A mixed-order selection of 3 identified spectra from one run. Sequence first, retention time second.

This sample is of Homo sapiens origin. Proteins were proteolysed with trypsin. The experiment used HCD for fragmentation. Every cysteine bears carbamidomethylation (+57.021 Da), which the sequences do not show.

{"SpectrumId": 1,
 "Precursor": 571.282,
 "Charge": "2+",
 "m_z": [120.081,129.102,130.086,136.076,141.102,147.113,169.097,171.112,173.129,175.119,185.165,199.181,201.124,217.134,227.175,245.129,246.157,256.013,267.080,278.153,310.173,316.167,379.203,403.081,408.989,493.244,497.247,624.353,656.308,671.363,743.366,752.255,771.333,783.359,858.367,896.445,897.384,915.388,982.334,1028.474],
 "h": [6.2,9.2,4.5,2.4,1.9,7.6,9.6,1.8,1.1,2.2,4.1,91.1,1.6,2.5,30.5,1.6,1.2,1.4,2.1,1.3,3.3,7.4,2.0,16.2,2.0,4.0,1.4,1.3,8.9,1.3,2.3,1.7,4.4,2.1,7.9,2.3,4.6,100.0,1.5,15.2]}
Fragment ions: 129.102 y1-H2O, 130.086 y1-NH3, 136.076 immonium Y, 147.113 y1, 171.112 LG internal, 199.181 a2, 227.175 b2, 278.153 y2, 379.203 y3, 493.244 y4, 656.308 y5, 771.333 y6, 858.367 y7, 897.384 y8-H2O, 915.388 y8, 1028.474 y9
Proposed sequence: ILGSDYNTMK
ID confidence: high, 99%
Eluted at 33.8 min

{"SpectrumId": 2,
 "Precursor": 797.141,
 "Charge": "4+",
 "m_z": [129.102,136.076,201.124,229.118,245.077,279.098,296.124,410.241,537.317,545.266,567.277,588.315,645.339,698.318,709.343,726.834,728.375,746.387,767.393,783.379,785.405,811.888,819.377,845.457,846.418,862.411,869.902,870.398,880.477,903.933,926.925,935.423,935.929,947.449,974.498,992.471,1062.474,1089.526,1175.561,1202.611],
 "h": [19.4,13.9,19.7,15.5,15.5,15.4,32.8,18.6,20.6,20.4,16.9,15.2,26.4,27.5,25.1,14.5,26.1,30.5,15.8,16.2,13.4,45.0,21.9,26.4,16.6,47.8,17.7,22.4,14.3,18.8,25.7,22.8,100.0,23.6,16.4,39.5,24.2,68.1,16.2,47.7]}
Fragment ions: 136.076 immonium Y, 201.124 TV internal, 229.118 b5-H2O++, 245.077 ED internal, 545.266 b11++, 645.339 b7, 709.343 y5, 726.834 y11++, 728.375 b8-H2O, 746.387 b8, 783.379 y12++, 811.888 y13++, 845.457 b9, 862.411 y14++, 903.933 y15-CH4SO++, 926.925 y15-H2O++, 935.929 y15++, 947.449 y7, 974.498 b10, 992.471 y16++, 1062.474 y8, 1089.526 b11, 1175.561 y9, 1202.611 b12
Proposed sequence: GTMKGGLTVEDLIM[+15.9949]TGINYLDTHSNFWR
ID confidence: high, 99%
Eluted at 59.6 min

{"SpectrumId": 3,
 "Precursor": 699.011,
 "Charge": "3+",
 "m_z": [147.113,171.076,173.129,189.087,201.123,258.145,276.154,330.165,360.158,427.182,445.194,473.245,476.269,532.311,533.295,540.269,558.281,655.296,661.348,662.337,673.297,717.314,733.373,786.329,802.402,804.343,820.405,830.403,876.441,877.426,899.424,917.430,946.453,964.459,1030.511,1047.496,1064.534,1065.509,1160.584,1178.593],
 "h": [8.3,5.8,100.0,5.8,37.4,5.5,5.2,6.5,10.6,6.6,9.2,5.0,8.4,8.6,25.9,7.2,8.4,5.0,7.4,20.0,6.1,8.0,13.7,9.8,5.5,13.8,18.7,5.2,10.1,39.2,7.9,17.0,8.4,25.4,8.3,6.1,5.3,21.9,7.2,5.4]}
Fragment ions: 147.113 y1, 171.076 TS-H2O internal, 173.129 a2, 189.087 TS internal, 201.123 b2, 258.145 y5-H2O++, 276.154 y2, 330.165 b3, 360.158 IDM internal, 427.182 b4-H2O, 445.194 b4, 473.245 IDML internal, 476.269 y4, 533.295 y5, 540.269 b5-H2O, 558.281 b5, 655.296 b6-H2O, 662.337 y6, 673.297 b6, 733.373 y7, 786.329 b7-H2O, 802.402 y8-H2O, 804.343 b7, 820.405 y8, 877.426 y9, 899.424 b8-H2O, 917.430 b8, 946.453 y10-H2O, 964.459 y10, 1030.511 b9, 1047.496 y11-H2O, 1065.509 y11, 1160.584 y12-H2O, 1178.593 y12
Proposed sequence: SLEDIDMLLTSGSAEGSLQ[+0.9840]K
ID confidence: high, 99%
Eluted at 53.8 min